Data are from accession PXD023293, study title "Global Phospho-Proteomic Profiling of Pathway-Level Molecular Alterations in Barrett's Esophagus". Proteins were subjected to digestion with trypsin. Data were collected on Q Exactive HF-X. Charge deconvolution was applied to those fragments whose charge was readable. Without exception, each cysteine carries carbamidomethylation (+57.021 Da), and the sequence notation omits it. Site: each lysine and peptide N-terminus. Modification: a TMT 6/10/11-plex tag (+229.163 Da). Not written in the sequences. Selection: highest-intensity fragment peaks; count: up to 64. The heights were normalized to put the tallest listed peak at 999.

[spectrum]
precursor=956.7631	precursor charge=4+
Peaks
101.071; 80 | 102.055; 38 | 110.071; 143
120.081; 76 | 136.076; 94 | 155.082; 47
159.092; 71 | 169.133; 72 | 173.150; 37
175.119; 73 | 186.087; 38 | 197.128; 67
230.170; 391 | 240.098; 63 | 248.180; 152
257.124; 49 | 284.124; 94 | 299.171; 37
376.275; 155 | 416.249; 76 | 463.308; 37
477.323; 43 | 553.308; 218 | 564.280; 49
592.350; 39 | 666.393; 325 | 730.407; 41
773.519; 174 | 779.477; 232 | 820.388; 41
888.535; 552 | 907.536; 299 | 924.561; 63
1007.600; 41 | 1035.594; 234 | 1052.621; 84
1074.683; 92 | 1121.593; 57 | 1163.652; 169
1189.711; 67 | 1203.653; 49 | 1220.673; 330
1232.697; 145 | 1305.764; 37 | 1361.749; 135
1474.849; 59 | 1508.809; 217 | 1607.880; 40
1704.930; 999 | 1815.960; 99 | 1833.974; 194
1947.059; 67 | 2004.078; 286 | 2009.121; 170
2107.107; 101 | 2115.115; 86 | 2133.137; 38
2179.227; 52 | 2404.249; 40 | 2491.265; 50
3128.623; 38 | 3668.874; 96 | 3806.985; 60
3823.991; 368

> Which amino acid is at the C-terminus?
That is lysine (K).

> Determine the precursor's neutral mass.
Result 3823.023 Da; calc: (m/z − 1.00728) × 4.

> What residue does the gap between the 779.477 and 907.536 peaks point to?
Gap of 128.059 observed, consistent with residue mass 128.059 for glutamine (Q).

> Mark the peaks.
[(101.071, "imm. Q"), (102.055, "imm. E"), (110.071, "imm. H"), (120.081, "imm. F"), (159.092, "imm. W"), (169.133, "internal-PV-CO"), (186.087, "internal-QG"), (197.128, "internal-PV"), (230.170, "tag ion"), (257.124, "internal-QQ"), (299.171, "internal-QGL"), (376.275, "y(1)"), (416.249, "b(1)"), (553.308, "b(2)"), (666.393, "b(3)"), (730.407, "b(11)-H2O^2+"), (773.519, "y(4)"), (779.477, "b(4)"), (907.536, "b(5)"), (1007.600, "a(6)"), (1035.594, "b(6)"), (1121.593, "y(17)-H2O^2+"), (1163.652, "b(7)"), (1203.653, "b(8)-NH3"), (1220.673, "b(8)"), (1232.697, "y(8)"), (1361.749, "y(9)"), (1508.809, "y(10)"), (1607.880, "y(11)"), (1704.930, "y(12)"), (1815.960, "y(13)-H2O"), (1833.974, "y(13)"), (1947.059, "y(14)"), (2004.078, "y(15)"), (2115.115, "y(16)-NH3"), (2404.249, "y(19)"), (2491.265, "y(20)")]

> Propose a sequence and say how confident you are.
- WHLLQQQGLSGSQQGLEPVFEACLDQLRK	firm

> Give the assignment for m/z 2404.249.
m/z 2404.249 = y(19); the last 19 residues (GSQQGLEPVFEACLDQLRK), charge 1+.

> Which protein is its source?
Keratin, type II cytoskeletal 78 (KRT78, Q8N1N4), residues 143 to 171.

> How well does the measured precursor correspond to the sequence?
theoretical_mz=956.7634; error=-0.3 ppm.

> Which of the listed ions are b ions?
b1, b2, b3, b4, b5, b6, b7 and b8.